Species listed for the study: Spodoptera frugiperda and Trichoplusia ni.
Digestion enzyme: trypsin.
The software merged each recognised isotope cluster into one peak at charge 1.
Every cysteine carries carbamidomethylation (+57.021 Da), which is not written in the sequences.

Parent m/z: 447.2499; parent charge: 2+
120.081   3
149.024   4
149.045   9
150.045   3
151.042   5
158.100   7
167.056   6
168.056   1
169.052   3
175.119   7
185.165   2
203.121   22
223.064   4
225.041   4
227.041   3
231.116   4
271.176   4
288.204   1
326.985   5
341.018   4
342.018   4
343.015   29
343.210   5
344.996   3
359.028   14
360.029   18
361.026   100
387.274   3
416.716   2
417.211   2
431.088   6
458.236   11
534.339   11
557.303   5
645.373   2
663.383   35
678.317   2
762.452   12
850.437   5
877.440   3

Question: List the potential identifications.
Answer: MVEFVIR, probability 99%

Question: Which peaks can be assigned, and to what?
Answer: immonium F (120.081); y1 (175.119); a2 (203.121); b2 (231.116); y2-NH3 (271.176); y2 (288.204); y3 (387.274); y4 (534.339); y5-H2O (645.373); y5 (663.383); y6 (762.452)

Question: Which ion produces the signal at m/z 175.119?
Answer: You are looking at y1 at m/z 175.119, which corresponds to the last residue (R), charge 1+.